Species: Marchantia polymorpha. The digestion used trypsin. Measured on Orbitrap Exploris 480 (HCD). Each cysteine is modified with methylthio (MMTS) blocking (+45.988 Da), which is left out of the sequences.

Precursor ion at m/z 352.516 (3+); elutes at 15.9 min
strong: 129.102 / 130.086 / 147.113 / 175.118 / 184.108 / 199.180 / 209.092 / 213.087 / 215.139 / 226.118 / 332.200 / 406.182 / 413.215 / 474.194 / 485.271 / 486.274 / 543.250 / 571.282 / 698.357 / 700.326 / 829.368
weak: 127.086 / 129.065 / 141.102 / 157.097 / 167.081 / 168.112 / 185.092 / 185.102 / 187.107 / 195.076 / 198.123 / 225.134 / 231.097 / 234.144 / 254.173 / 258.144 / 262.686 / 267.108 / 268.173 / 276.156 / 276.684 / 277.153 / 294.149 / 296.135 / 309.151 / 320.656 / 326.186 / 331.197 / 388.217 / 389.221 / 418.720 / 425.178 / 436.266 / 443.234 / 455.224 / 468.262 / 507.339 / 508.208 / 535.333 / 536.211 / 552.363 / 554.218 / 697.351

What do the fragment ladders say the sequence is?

Precursor record: m/z 352.516 | charge 3+ | neutral mass 1054.526 Da.

y series, C-terminal end first, starting from the mass of water plus a proton (19.018):
y1 147.113: +128.095 = K
y2 276.156: +129.043 = E
y3 413.215: +137.059 = H
y5 571.282: +158.067 = a gap that may be A + S, or G + T (this step gives no order)
y6 700.326: +129.044 = E
y7 829.368: +129.042 = E
Going from the last y ion to the whole peptide (MH+): 226.17 = maybe L/I + L/I

Together the steps give [226.17]EE[158.067]HEK, with each open stretch written as its mass.

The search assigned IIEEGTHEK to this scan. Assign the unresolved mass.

II accounts for the 226.17 gap (calc. 226.168).
GT accounts for the 158.067 gap (calc. 158.069).
The whole peptide comes to 1054.529 Da, against 1054.526 measured.

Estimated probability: 99%
Ions assigned: 129.102 y1-H2O, 130.086 y1-NH3, 147.113 y1, 199.180 a2, 258.144 y2-H2O, 276.156 y2, 406.182 y7-H2O^2, 413.215 y3, 455.224 b8^2, 571.282 y5, 700.326 y6, 829.368 y7
Looks chimeric with: INKPDPGPSK/3 at m/z 351.53, with 234.144 y2, 331.197 y3, 388.217 y4, 485.271 y5, 697.351 y7